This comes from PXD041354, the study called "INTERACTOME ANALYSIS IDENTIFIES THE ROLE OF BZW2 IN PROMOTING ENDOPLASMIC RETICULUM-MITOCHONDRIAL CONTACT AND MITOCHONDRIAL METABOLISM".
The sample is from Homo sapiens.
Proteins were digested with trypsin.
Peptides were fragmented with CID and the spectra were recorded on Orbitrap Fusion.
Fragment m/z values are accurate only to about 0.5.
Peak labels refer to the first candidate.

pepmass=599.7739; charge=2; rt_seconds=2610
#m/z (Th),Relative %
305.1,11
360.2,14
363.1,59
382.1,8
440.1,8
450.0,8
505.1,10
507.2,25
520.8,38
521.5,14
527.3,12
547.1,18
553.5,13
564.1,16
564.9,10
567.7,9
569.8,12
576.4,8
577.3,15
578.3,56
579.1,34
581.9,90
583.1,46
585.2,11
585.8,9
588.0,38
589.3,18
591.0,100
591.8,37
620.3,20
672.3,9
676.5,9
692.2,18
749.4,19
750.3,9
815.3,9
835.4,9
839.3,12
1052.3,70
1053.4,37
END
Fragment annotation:
- b2-NH3, 305.1
- y3, 360.2
- b3, 450.0
- y4, 507.2
- y8++, 520.8
- p-H2O++, 591.0
- y5, 620.3
- b5, 692.2
- y6, 749.4
- y6 13C, 750.3
- b6, 839.3
- b8, 1052.3
- b8 13C, 1053.4
Rank 1: [+43.0058]-DYQELM[+15.9949]NVK
Conf.: 0.85
Close rivals: other, 0.15
PTMs: carbamylation on the N-terminus and oxidation on M6
Share of listed intensity explained: 39%
Backbone bonds with an ion: 6 of 8
Order taken from the database: Y2-Q3, N7-V8